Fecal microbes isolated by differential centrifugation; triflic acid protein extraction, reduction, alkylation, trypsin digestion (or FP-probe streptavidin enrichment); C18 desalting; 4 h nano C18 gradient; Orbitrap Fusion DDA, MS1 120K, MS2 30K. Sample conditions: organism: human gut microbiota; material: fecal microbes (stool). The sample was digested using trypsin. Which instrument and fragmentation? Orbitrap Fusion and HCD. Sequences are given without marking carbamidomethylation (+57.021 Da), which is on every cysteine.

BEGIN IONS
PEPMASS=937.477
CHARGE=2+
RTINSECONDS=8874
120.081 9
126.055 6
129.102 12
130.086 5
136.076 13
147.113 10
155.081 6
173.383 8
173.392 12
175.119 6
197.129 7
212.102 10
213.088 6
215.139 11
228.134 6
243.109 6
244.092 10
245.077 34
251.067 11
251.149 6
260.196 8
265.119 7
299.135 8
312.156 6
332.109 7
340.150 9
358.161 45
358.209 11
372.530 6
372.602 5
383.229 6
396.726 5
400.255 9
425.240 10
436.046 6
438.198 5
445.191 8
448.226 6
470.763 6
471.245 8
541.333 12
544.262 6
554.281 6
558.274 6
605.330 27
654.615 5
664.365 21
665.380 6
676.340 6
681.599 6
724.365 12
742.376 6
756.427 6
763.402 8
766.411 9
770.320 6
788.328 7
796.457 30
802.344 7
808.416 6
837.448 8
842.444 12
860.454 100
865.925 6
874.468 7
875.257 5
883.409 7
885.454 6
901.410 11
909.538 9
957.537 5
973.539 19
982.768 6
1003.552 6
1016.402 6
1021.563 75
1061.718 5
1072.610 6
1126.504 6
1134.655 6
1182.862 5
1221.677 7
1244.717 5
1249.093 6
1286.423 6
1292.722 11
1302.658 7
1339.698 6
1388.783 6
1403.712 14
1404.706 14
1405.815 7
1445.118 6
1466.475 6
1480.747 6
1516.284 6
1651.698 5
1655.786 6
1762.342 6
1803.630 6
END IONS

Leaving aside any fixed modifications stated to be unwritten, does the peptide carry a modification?
Yes, it bears oxidation on M15.

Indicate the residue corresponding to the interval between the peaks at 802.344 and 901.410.
The two peaks differ by 99.066; this matches valine (V), residue mass 99.068.

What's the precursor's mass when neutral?
From (m/z − 1.00728) × 2 we get 1872.939 Da.

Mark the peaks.
m/z 129.102: y1-H2O
m/z 130.086: y1-NH3
m/z 147.113: y1
m/z 245.077: b2
m/z 260.196: y2
m/z 332.109: internal TDD
m/z 340.150: b3-H2O
m/z 358.161: b3
m/z 425.240: internal DVLP
m/z 445.191: internal ITDD
m/z 471.245: b4
m/z 541.333: y5-CH4SO
m/z 554.281: b5-H2O
m/z 605.330: y5
m/z 763.402: y7
m/z 796.457: y8-CH4SO
m/z 802.344: b7
m/z 842.444: y8-H2O
m/z 860.454: y8
m/z 883.409: b8-H2O
m/z 901.410: b8
m/z 909.538: y9-CH4SO
m/z 973.539: y9
m/z 1072.610: y10
m/z 1302.658: y12
m/z 1403.712: y13
m/z 1404.706: y13 isotope

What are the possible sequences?
EDLITDDVLPGTPTM(ox)LK (confident, 99%)

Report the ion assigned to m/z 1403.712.
The peak at m/z 1403.712 comes from y13, that is, the last 13 residues (TDDVLPGTPTMLK), charge 1+.